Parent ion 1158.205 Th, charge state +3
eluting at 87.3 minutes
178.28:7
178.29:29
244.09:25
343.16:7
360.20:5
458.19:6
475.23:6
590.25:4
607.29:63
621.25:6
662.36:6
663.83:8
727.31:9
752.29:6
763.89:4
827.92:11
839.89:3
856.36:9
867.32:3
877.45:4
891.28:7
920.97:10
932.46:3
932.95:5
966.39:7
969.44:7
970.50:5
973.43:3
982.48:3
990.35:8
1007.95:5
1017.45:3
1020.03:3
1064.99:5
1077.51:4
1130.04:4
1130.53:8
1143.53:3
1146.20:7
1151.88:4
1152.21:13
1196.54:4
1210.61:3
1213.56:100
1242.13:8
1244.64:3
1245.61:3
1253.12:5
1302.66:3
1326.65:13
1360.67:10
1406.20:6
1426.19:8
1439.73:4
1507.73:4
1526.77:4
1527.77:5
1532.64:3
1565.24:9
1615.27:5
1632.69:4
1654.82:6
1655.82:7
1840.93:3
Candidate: no confident match
Neutral mass: 3471.593 Da

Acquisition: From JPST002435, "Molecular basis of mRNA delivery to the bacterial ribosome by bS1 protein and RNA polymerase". The sample was sourced from Escherichia coli. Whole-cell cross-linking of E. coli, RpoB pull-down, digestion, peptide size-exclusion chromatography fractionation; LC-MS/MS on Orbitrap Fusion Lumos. The sample: fraction: peptide SEC fraction 6. Enzyme used for proteolysis: trypsin. MS/MS on Orbitrap Fusion Lumos, fragmentation by HCD.